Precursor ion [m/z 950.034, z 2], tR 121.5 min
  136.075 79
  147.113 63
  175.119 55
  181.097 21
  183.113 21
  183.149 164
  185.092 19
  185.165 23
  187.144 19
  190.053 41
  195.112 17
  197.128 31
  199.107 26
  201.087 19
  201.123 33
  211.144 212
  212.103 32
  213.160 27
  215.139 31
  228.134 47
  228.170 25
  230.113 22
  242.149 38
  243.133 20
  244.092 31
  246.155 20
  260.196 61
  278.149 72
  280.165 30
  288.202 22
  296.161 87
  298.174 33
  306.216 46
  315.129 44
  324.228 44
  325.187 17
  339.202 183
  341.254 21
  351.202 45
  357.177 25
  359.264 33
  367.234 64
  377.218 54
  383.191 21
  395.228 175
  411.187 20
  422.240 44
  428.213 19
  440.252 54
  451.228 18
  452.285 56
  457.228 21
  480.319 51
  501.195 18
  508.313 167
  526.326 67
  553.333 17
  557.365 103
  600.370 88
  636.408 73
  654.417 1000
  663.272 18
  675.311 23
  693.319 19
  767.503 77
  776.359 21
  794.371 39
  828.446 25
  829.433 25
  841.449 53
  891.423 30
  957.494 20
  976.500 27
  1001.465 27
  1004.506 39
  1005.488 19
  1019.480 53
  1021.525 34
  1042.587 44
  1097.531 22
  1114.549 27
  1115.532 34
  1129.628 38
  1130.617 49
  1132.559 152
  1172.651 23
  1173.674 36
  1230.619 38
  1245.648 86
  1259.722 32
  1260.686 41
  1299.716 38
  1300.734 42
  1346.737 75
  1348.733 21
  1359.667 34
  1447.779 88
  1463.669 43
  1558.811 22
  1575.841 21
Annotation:
- y1, 147.113
- y2, 260.196
- y3, 359.264
- y5, 557.365
- y6, 654.417
- y7, 767.503
- y13, 1346.737
- y14, 1447.779
- y15, 1575.841
- b2, 211.144
- b3, 324.228
- b4, 452.285
- b5, 553.333
- b9, 841.449
- b10, 1004.506
- b11, 1132.559
- b12, 1245.648
- y3-H2O, 341.254
- y6-H2O, 636.408
- y15-NH3, 1558.811
- b3-H2O, 306.216
- b11-H2O, 1114.549
- b11-NH3, 1115.532
- a2, 183.149
- PT-H2O internal, 181.097
- TV-H2O internal, 183.113
- VI-CO internal, 185.165
- PP internal, 195.112
- PT internal, 199.107
- TV internal, 201.123
- QT-H2O internal, 212.103
- VI internal, 213.160
- QT internal, 230.113
- LQ internal, 242.149
- PPT-H2O internal, 278.149
- PTV-H2O internal, 280.165
- PPT internal, 296.161
- PTV internal, 298.174
- PLQ internal, 339.202
- PPTV internal, 395.228
- PLQT internal, 440.252
- PPTVI internal, 508.313
- imm Y, 136.075
ID: IPLQTSSGGYQLPPTVIK - 0.99
PTMs: none; Calculated monoisotopic mass: 1898.0513 Da; Intensity explained: 66%; Backbone bonds with an ion: 12 of 17; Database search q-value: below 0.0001

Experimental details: The origin of the sample is Schistosoma mansoni. The sample: material: male posterior third (back end); time: adult, 45 days after mouse infection; sex: male. Proteolysis: trypsin.